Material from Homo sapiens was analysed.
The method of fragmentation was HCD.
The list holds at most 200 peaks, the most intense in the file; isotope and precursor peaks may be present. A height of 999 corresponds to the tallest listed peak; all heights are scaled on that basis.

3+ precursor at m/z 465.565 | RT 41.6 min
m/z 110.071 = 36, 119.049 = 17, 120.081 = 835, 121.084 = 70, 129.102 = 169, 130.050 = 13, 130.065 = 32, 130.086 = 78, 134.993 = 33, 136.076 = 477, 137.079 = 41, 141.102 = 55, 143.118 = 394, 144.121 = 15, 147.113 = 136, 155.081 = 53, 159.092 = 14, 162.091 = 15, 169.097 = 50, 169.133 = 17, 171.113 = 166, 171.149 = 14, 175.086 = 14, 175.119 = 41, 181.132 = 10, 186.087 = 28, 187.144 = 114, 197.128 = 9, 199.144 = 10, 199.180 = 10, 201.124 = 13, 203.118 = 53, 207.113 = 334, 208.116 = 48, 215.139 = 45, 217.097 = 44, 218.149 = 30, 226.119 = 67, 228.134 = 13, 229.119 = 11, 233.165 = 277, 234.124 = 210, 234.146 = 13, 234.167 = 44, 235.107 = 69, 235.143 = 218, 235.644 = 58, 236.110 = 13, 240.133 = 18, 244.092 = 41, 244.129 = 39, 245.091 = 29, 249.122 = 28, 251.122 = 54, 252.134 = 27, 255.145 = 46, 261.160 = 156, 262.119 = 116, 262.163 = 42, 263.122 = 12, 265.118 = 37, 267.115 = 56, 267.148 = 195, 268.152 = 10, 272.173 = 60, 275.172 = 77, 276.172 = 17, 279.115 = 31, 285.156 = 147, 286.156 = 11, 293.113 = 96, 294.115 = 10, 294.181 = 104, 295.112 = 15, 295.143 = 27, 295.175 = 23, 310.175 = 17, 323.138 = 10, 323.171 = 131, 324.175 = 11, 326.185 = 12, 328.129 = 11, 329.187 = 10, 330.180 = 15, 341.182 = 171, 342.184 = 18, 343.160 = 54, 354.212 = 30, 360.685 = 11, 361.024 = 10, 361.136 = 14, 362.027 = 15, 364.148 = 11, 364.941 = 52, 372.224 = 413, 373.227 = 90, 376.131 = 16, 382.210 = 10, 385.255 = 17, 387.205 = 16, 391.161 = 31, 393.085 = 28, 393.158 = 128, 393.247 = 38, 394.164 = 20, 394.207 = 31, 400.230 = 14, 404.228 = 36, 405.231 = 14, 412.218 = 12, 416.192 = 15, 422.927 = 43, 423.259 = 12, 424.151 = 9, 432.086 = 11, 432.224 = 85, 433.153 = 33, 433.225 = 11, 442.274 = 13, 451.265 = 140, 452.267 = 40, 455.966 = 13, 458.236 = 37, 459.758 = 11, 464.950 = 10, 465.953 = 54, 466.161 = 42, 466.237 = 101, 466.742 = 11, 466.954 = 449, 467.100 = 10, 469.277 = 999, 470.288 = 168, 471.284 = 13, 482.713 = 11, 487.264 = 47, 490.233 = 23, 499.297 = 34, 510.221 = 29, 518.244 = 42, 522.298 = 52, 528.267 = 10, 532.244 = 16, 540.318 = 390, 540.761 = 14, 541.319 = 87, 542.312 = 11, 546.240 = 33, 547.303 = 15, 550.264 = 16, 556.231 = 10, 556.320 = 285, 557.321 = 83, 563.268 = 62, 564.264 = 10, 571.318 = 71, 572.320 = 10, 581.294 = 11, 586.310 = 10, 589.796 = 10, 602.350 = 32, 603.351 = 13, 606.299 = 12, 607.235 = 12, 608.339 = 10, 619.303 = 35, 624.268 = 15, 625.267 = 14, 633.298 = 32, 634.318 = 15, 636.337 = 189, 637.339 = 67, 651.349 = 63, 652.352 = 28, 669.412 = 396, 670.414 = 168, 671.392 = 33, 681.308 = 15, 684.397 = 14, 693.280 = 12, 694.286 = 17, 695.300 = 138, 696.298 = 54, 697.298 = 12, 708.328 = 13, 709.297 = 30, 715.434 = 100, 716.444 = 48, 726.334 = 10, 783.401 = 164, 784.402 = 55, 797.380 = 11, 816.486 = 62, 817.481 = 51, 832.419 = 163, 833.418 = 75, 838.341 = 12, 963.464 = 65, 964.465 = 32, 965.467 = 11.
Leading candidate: GLNFMYEAPPGAK
Estimated confidence: 0.99
Molecular formula: C64H95N15O18S | Neutral mass: 1393.673 Da | Stretches of unproven order: G1-L2
Annotated peaks: 120.081 [immonium F] | 121.084 [immonium F M+1] | 129.102 [y1-H2O] | 130.086 [y1-NH3] | 136.076 [immonium Y] | 137.079 [immonium Y M+1] | 141.102 [int(AP-CO)] | 143.118 [a2] | 144.121 [a2 M+1] | 147.113 [y1] | 155.081 [int(PG)] | 169.097 [int(AP)] | 171.113 [b2] | 201.124 [y2-NH3] | 218.149 [y2] | 226.119 [int(PGA)] | 228.134 [int(LN)] | 234.124 [int(NF-CO)] | 235.143 [y5++] | 235.644 [y5++ M+1] | 251.122 [int(FM-CO)] | 252.134 [int(PPG)] | 262.119 [int(NF)] | 263.122 [int(NF) M+1] | 265.118 [int(YE-CO)] | 267.115 [int(MY-CO)] | 267.148 [b3-H2O] | 268.152 [b3-H2O M+1] | 275.172 [y3] | 279.115 [int(FM)] | 285.156 [b3] | 293.113 [int(YE)] | 294.115 [int(YE) M+1] | 295.112 [int(MY)] | 323.171 [int(APPG)] | 324.175 [int(APPG) M+1] | 354.212 [y4-H2O] | 364.148 [int(YEA)] | 372.224 [y4] | 373.227 [y4 M+1] | 393.158 [int(NFM)] | 394.164 [int(NFM) M+1] | 404.228 [a4] | 405.231 [a4 M+1] | 424.151 [int(MYE)] | 432.224 [b4] | 433.225 [b4 M+1] | 469.277 [y5] | 540.318 [y6] | 541.319 [y6 M+1] | 546.240 [b5-NH3] | 563.268 [b5] | 651.349 [y7-H2O] | 652.352 [y7-H2O M+1] | 709.297 [b6-NH3] | 726.334 [b6] | 832.419 [y8] | 833.418 [y8 M+1] | 838.341 [b7-NH3] | 963.464 [y9] | 964.465 [y9 M+1] | 965.467 [y9 M+2]